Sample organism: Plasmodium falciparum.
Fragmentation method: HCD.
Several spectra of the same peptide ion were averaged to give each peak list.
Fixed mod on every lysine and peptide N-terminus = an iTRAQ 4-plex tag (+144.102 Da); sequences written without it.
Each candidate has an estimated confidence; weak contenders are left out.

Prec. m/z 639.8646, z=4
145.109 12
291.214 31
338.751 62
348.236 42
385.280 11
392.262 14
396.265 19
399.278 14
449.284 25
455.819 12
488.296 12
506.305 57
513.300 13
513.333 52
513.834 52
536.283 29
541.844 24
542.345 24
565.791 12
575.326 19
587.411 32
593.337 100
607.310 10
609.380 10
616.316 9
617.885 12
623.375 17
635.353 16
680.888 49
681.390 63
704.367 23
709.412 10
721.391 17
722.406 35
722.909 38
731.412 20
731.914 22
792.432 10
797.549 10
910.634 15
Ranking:
1) LYDVLGVDKNASSDDIKK	fairly high
PTMs: only the fixed ones; Calculated mass: 2555.4294 Da; Matched intensity: 17%; Cleavages seen: 6 of 17; Order taken from the database: L1-D3, L5-D8, K9-D14, I16-K17
Annotation: 291.21 [y1], 338.75 [y3^2], 396.27 [y4^2], 513.30 [y10^3], 536.28 [b3], 635.35 [b4], 145.11 [whole tag]